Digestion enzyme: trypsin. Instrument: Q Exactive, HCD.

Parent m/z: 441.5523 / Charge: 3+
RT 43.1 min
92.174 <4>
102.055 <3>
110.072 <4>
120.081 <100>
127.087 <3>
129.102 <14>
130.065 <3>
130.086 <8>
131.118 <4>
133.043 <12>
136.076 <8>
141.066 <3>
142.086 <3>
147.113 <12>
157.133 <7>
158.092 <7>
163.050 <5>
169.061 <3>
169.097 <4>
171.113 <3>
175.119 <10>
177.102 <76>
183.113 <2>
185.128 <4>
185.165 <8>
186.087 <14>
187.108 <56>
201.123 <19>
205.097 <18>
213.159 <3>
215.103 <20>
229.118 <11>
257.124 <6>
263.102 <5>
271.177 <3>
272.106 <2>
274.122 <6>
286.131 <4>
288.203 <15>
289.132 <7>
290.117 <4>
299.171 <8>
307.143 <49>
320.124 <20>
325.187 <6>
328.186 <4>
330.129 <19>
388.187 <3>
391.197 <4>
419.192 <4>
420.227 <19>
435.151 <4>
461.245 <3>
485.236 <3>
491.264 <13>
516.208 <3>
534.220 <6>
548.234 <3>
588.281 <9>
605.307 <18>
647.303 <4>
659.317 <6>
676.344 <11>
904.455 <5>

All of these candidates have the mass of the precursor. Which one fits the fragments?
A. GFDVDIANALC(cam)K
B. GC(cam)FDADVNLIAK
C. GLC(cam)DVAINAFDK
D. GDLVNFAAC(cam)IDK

Answer: A
Per candidate, the matched b and y ions number 12 for A, 1 for B, 2 for C and 1 for D.

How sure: 99%
Interpreted peaks: 120.081 is immonium F | 129.102 is y1-H2O | 130.086 is y1-NH3 | 133.043 is immonium C(cam) | 147.113 is y1 | 157.133 is int(IA-CO) | 158.092 is int(AN-CO) | 177.102 is a2 | 185.128 is int(IA) | 186.087 is int(AN) | 187.108 is int(DV-CO) | 201.123 is int(DI-CO) | 205.097 is b2 | 215.103 is int(DV) | 229.118 is int(DI) | 257.124 is int(ANA) | 263.102 is int(FD) | 274.122 is int(LC(cam)) | 289.132 is y2-H2O | 290.117 is y2-NH3 | 299.171 is int(IAN) | 307.143 is y2 | 320.124 is b3 | 328.186 is int(VDI) | 330.129 is int(DVD) | 391.197 is a4 | 419.192 is b4 | 420.227 is y3 | 491.264 is y4 | 516.208 is b5-H2O | 534.220 is b5 | 588.281 is y5-NH3 | 605.307 is y5 | 647.303 is b6 | 659.317 is y6-NH3 | 676.344 is y6 | 904.455 is y8